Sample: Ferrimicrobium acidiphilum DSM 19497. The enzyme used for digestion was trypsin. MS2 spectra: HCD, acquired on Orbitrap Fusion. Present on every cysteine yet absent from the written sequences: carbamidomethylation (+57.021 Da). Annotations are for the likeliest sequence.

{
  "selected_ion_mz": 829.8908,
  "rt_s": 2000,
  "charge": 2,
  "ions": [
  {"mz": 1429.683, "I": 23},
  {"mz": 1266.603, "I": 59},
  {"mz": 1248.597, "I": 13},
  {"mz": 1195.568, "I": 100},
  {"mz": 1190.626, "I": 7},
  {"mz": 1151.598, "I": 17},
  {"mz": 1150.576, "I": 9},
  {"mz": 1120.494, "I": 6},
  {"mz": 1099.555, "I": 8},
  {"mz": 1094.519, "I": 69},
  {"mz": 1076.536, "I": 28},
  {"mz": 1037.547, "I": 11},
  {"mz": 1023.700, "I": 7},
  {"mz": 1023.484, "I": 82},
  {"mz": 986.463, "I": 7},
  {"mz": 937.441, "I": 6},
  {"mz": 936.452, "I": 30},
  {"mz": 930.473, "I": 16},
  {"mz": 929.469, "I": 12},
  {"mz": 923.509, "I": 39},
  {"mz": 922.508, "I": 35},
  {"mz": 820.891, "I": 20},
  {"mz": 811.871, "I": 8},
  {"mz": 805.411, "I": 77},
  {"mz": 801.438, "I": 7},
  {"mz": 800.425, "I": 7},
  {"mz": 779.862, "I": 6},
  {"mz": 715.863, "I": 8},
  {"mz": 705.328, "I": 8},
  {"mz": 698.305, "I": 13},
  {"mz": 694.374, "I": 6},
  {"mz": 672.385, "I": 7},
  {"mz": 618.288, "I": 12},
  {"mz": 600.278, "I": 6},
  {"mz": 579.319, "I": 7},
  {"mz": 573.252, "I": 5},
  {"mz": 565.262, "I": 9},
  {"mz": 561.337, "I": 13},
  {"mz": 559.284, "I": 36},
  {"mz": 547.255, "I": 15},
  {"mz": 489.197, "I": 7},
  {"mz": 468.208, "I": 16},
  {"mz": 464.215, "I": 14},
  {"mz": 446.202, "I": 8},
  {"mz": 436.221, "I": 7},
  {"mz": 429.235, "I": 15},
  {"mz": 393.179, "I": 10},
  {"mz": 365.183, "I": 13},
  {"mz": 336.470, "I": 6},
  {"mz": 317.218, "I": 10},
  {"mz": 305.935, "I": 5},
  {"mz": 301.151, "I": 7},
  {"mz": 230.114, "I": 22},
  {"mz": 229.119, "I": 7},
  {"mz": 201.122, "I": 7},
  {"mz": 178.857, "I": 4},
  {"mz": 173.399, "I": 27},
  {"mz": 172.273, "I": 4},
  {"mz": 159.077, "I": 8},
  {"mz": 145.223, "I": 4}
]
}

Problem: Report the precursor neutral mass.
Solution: Evaluating 2 × (m/z − 1.00728) gives 1657.767 Da.

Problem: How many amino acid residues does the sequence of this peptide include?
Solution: 16 residues long.

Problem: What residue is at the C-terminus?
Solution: Residue: lysine (K).

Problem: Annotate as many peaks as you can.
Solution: b2 = 159.077 | b3 = 230.114 | y3 = 317.218 | a4 = 365.183 | b4 = 393.179 | a5 = 436.221 | b5-H2O = 446.202 | b5 = 464.215 | int(PEFD) = 489.197 | b6-H2O = 547.255 | b6 = 565.262 | y5 = 579.319 | b7-H2O = 618.288 | b8-H2O = 705.328 | y7 = 805.411 | precursor-H2O²⁺ = 820.891 | y8 = 936.452 | y9 = 1023.484 | y10 = 1094.519 | y11 = 1195.568 | y12-H2O = 1248.597 | y12 = 1266.603

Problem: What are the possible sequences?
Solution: TGAYATASMPEFDGLK (high, 99%)